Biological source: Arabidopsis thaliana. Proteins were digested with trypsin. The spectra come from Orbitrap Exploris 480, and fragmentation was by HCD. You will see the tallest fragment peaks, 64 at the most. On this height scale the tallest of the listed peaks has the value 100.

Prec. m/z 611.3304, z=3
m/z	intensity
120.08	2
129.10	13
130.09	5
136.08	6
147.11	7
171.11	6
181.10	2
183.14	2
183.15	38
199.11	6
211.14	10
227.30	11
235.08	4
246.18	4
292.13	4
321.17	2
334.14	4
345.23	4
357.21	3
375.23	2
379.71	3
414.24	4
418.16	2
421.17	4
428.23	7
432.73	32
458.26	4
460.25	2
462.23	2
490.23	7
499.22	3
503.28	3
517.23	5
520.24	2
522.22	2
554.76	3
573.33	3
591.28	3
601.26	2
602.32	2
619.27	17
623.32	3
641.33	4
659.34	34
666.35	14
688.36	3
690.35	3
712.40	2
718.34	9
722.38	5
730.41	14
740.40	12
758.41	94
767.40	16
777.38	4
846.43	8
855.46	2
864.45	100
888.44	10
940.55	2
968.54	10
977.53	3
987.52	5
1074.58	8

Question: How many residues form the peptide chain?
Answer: The peptide is 17 residues long.

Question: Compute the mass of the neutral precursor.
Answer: The expression (m/z − 1.00728) × 3 evaluates to 1830.969 Da.

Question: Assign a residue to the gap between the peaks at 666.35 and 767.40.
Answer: A gap of 101.05 fits threonine (T), residue mass 101.05.

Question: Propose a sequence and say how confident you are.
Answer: KLTDGSGVPIPTYQEVK
Match confidence: very strong, 99%
Alternatives: none close

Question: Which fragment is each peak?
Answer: 864.45 [y7], 758.41 [b8], 183.15 [internal-PI-CO], 659.34 [b7], 432.73 [y7(2+)], 619.27 [internal-PTYQE], 767.40 [y6], 666.35 [y5], 730.41 [a8], 129.10 [y1-H2O], 740.40 [b8-H2O], 211.14 [internal-PI], 968.54 [b10], 718.34 [internal-PTYQEV], 846.43 [y7-H2O], 1074.58 [y9], 490.23 [internal-PTYQ], 147.11 [y1], 428.23 [b9(2+)], 199.11 [internal-PT], 171.11 [internal-PT-CO], 136.08 [Imm-Y], 130.09 [y1-NH3], 246.18 [y2], 641.33 [b7-H2O], 421.17 [internal-YQE], 458.26 [b4], 292.13 [internal-YQ], 503.28 [y4], 977.53 [y8], 357.21 [y3-H2O], 379.71 [b8(2+)], 940.55 [a10], 321.17 [b7-H2O(2+)], 181.10 [internal-PT-H2O], 602.32 [b6], 520.24 [internal-YQEV], 855.46 [b9], 522.22 [internal-TYQE], 375.23 [y3]

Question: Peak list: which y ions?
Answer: y1, y2, y3, y4, y5, y6, y7, y8 and y9.

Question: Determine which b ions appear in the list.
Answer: b4, b6, b7, b8, b9 and b10.

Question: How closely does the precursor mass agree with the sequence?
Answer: m/z (calc) = 611.3315; error = -1.8 ppm.